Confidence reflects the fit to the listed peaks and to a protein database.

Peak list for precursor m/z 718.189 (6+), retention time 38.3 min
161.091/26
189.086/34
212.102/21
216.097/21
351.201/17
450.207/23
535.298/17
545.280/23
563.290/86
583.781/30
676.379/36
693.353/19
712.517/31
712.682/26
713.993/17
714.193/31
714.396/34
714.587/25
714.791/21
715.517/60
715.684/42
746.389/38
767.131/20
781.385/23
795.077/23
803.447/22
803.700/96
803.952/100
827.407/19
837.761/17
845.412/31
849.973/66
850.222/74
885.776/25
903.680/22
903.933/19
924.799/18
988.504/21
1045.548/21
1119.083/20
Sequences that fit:
1. HTGPGILSM(+15.99)ANAGPNTNGSQFFIC(+57.02)TAKTEWLDGKHVVFGK	tentative, 60%
Observed mass: 4303.090 Da
Peak labels: 212.10 (int(GPG)); 351.20 (y3); 450.21 (b5); 535.30 (a6); 545.28 (b6-H2O); 563.29 (b6); 583.78 (b12²⁺); 676.38 (b7); 795.08 (y20³⁺); 837.76 (y21³⁺); 885.78 (y23³⁺); 988.50 (y17²⁺)

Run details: Enzyme: trypsin. The spectra were recorded with HCD fragmentation.